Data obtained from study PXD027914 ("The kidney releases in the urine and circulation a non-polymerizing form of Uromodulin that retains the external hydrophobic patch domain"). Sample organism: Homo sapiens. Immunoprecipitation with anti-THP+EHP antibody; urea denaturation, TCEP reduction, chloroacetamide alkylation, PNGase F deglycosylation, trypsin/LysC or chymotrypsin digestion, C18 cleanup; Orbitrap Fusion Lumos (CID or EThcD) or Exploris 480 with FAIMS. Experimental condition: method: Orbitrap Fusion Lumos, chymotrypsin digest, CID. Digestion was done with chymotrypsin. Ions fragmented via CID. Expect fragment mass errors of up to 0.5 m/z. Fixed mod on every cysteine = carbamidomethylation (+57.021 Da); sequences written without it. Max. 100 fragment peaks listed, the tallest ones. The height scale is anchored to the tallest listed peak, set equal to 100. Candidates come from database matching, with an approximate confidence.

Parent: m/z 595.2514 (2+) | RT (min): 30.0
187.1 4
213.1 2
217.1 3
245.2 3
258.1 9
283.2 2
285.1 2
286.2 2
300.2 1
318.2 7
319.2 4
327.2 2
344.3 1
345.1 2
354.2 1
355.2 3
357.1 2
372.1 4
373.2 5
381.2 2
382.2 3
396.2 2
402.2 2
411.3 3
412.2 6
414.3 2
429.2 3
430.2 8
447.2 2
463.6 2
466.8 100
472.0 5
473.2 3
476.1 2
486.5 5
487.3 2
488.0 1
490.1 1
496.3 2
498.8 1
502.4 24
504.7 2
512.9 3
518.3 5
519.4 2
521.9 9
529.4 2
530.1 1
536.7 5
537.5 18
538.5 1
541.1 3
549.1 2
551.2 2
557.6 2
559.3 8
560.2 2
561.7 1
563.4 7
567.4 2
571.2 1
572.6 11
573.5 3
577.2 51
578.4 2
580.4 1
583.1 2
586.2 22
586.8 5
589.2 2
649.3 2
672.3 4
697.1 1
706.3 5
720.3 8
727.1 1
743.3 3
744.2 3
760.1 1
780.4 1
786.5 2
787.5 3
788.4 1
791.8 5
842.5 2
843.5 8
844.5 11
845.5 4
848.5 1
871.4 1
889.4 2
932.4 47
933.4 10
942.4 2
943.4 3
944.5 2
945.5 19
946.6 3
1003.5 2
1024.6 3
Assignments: y4 at 518.3, y6 at 706.3, y8 at 932.4, y8^2 at 466.8, y9 at 1003.5, y9^2 at 502.4, b2 at 187.1, b3 at 258.1, b4 at 355.2, b6 at 541.1, b7 at 672.3, b8 at 743.3, y3-18 at 429.2, y3-17 at 430.2, a4 at 327.2, precursor-18^2 at 586.2, y4 isotope at 519.4, y8 isotope at 933.4
Candidate: DAAPEGMAQHY (99%)
Chemical formula: C50H72N14O18S; Theoretical neutral mass: 1188.4870 Da; Precursor mass error: +1.1 ppm; Intensity explained: 44%; Backbone bonds with an ion: 7 of 10; Protein: Mannosyl-oligosaccharide 1,2-alpha-mannosidase IA (MAN1A1, P33908); Location: 487-497; Organism: Homo sapiens; Neutral mass: 1188.488 Da; Specificity: one end was not made by the enzyme; Order not fixed by the main ion series: D1-A2, Q9-Y11